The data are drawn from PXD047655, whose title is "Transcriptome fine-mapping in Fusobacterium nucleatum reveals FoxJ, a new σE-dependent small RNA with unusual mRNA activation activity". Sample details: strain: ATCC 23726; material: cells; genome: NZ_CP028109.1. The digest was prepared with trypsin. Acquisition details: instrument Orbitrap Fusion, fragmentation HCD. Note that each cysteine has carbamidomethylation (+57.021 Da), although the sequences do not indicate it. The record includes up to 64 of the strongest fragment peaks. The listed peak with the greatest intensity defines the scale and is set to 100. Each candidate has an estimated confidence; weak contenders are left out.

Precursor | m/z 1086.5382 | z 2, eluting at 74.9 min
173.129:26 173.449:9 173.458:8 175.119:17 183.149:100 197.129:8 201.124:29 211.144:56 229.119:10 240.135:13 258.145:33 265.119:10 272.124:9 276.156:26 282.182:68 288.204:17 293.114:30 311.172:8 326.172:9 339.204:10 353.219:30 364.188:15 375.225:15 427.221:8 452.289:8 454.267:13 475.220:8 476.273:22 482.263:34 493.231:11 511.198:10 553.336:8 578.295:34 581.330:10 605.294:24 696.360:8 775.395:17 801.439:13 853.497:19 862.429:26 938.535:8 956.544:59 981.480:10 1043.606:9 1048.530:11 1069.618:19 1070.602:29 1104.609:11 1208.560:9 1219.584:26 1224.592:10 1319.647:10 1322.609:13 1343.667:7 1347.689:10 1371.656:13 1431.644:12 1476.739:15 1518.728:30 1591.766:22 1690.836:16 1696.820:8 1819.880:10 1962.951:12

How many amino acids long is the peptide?
It has 19 residues.

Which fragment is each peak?
276.156 (y2 +EK), 375.225 (y3 +V), 476.273 (y4 +T), 801.439 (y7 +PVE), 1104.609 (y9 +RF), 1347.689 (y11 +NE), 1476.739 (y12 +E), 1591.766 (y13 +D), 1690.836 (y14 +V), 1819.880 (y15 +E), 981.480 (y17++ +AA), 211.144 (b2 +PI), 282.182 (b3 +A), 353.219 (b4 +A), 482.263 (b5 +E), 581.330 (b6 +V), 696.360 (b7 +D), 1224.592 (b11), 1371.656 (b12 +F), 1696.820 (b15 +PVE), 258.145 (y2-H2O), 775.395 (b14-H2O++), 183.149 (a2), 454.267 (a5), 553.336 (a6), 1343.667 (a12), 173.129 (int TV-CO), 197.129 (int PV), 201.124 (int TV), 229.119 (int EV), 272.124 (int AAE), 326.172 (int PVE), 427.221 (int PVET)

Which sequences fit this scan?
PIAAEVDENERFPVETVEK
Match confidence: 90%

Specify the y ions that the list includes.
y2, y3, y4, y7, y9, y11, y12, y13, y14, y15 and y17.